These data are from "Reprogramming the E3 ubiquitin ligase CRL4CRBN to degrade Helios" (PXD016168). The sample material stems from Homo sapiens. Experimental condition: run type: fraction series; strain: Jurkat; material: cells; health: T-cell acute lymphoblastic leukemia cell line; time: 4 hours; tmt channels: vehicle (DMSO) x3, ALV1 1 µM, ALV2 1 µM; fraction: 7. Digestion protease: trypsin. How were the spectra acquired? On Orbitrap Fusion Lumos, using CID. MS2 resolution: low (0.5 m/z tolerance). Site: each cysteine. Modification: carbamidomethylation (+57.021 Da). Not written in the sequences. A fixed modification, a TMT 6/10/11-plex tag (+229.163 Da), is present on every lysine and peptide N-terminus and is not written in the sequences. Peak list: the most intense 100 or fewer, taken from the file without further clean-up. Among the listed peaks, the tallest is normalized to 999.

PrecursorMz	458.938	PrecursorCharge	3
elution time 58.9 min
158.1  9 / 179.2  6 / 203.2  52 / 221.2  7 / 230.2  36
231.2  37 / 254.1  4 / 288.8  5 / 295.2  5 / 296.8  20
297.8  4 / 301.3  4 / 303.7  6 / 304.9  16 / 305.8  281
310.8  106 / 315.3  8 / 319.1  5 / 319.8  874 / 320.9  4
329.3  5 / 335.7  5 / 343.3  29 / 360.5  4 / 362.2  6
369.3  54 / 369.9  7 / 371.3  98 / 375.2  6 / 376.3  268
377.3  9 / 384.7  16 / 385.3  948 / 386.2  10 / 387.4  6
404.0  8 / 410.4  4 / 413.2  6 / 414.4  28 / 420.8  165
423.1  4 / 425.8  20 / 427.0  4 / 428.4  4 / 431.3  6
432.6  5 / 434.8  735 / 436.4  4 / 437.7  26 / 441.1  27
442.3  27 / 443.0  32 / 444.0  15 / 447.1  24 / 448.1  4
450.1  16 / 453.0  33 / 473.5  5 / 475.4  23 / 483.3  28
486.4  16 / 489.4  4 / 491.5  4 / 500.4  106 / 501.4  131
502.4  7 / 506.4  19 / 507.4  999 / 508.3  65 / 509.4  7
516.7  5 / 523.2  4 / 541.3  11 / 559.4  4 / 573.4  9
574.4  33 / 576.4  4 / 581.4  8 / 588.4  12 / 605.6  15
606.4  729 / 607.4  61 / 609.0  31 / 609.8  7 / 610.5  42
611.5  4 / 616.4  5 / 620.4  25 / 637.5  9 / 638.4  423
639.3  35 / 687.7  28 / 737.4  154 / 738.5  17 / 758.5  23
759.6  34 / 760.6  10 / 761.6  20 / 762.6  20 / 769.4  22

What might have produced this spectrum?
LASHMVMK (prob. 0.99)

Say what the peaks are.
m/z 310.8: b4-H2O²⁺
m/z 319.8: b4²⁺
m/z 343.3: b1
m/z 369.3: y4²⁺
m/z 376.3: y1
m/z 377.3: y1 isotope
m/z 385.3: b5²⁺
m/z 414.4: b2
m/z 434.8: b6²⁺
m/z 437.7: y5²⁺
m/z 483.3: b3-H2O
m/z 500.4: b7²⁺
m/z 501.4: b3
m/z 502.4: b3 isotope
m/z 507.4: y2
m/z 508.3: y2 isotope
m/z 606.4: y3
m/z 607.4: y3 isotope
m/z 620.4: b4-H2O
m/z 638.4: b4
m/z 639.3: b4 isotope
m/z 737.4: y4
m/z 738.5: y4 isotope
m/z 769.4: b5

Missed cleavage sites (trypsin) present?
Zero missed sites.

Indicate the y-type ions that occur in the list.
y1, y2, y3, y4 and y5.

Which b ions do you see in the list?
b1, b2, b3, b4, b5, b6 and b7.